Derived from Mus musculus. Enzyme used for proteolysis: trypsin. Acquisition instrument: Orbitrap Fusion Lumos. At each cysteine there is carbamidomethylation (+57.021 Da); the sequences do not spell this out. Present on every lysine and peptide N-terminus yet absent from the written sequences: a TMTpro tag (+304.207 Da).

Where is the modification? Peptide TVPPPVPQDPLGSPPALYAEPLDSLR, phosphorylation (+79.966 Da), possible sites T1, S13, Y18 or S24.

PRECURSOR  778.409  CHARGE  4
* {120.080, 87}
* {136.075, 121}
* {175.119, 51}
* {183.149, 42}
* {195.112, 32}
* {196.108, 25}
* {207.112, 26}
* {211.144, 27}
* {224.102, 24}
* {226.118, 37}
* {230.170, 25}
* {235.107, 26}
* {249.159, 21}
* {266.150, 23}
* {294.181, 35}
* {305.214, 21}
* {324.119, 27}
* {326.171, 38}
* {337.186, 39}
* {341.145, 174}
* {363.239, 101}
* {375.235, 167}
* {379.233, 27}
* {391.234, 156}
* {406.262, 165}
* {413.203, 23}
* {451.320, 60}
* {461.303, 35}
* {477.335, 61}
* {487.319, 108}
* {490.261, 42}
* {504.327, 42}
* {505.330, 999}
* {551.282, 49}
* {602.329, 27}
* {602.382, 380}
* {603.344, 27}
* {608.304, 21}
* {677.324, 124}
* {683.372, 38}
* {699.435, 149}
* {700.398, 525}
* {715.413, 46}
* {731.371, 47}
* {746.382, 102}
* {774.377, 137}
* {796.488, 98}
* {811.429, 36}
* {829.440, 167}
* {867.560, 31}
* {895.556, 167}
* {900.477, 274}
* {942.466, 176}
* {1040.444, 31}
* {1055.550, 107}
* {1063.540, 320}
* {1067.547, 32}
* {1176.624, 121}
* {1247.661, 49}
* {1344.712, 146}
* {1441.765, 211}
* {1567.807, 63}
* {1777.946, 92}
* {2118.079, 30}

It sits on S13: TVPPPVPQDPLGS[+79.9663]PPALYAEPLDSLR. S13, not Y18, is consistent with y9+ at 1063.540, y12+ at 1344.712 and y13+ at 1441.765. Ion(s) y6+ at 700.398, y8+ at 900.477 and y9+ at 1063.540: match for S13, no match for S24. The observation of b2+ at 505.330, b3+ at 602.382 and b6+ at 895.556 is consistent with S13 and inconsistent with T1.

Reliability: 0.99
Peak assignments: immonium Y = 136.075, y1+ = 175.119, int PL-CO = 183.149, int PP = 195.112, int YA-CO = 207.112, int PL = 211.144, int PQ = 226.118, int YA = 235.107, int PPA = 266.150, int VPP = 294.181, cleaved tag = 305.214, int DPL = 326.171, int PQD = 341.145, y3+ = 375.235, int PPAL = 379.233, int VPPP = 391.234, b1+ = 406.262, int PLDS = 413.203, a2+ = 477.335, b2-H2O+ = 487.319, y4+ = 490.261, b2+ = 505.330, int PQDPL = 551.282, b3+ = 602.382, y5+ = 603.344, int PQDPLG = 608.304, y6-NH3+ = 683.372, b4+ = 699.435, y6+ = 700.398, b5+ = 796.488, y7-H2O+ = 811.429, y7+ = 829.440, a6+ = 867.560, b6+ = 895.556, y8+ = 900.477, y9+ = 1063.540, y10+ = 1176.624, y11+ = 1247.661, y12+ = 1344.712, y13+ = 1441.765, y15-H3PO4+ = 1567.807, y17-H3PO4+ = 1777.946, y20-H3PO4+ = 2118.079